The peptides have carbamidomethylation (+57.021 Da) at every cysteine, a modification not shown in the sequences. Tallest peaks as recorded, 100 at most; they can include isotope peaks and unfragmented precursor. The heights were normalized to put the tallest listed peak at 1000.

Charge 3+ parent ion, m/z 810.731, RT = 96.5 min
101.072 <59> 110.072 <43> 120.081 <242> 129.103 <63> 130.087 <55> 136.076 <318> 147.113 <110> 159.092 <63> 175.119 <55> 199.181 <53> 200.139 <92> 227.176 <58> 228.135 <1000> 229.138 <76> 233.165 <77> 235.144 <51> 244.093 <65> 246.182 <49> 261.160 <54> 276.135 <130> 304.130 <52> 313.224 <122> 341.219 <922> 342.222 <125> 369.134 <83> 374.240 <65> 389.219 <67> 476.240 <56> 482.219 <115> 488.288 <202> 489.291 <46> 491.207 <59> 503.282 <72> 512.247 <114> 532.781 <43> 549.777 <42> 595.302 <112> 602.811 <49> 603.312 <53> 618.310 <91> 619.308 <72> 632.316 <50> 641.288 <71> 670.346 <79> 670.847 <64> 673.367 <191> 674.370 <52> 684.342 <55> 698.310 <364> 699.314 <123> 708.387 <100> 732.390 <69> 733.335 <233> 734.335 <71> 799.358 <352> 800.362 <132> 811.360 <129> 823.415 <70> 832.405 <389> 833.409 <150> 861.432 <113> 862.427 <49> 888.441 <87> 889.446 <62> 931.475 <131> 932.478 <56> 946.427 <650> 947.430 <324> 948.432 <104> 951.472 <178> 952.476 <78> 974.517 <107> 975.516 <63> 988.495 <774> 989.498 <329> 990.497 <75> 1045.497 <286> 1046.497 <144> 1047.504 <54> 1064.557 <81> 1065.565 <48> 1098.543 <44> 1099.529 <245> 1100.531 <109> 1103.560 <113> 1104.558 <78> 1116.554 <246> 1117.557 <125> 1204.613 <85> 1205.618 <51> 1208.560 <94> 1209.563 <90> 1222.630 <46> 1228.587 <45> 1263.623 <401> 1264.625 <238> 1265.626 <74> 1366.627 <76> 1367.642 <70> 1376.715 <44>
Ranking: {"ACHILLDQLGTYVFTGESYSR": "high"}
Modified residues: only the fixed ones; Chemical formula: C108H164N28O34S; Monoisotopic mass: 2429.1685 Da; Matched intensity: 37%; Species: Homo sapiens; Precursor neutral mass: 2429.171 Da
Explained peaks: [(175.119, "y1"), (512.247, "y4"), (641.288, "y5"), (698.310, "y6"), (799.358, "y7"), (946.427, "y8"), (1045.497, "y9"), (1208.560, "y10"), (1366.627, "y12"), (369.134, "b3"), (482.219, "b4"), (595.302, "b5"), (708.387, "b6"), (823.415, "b7"), (951.472, "b8"), (476.240, "b8^2"), (1064.557, "b9"), (532.781, "b9^2"), (1222.630, "b11"), (1103.560, "b10-H2O"), (1204.613, "b11-H2O"), (602.811, "b11-H2O^2"), (684.342, "b12-H2O^2"), (101.072, "Imm-Q"), (110.072, "Imm-H"), (120.081, "Imm-F"), (136.076, "Imm-Y"), (603.312, "b11-H2O^2 M+1"), (699.314, "y6 M+1"), (800.362, "y7 M+1"), (947.430, "y8 M+1"), (948.432, "y8 M+2"), (952.476, "b8 M+1"), (1046.497, "y9 M+1"), (1047.504, "y9 M+2"), (1065.565, "b9 M+1"), (1104.558, "b10-H2O M+1"), (1205.618, "b11-H2O M+1"), (1209.563, "y10 M+1"), (1367.642, "y12 M+1")]

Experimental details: Species of origin: Homo sapiens. Experimental condition: material: bladder tissue; method: LC-MS/MS, Q Exactive HF. Digestion: trypsin. Precursor fragmentation: HCD.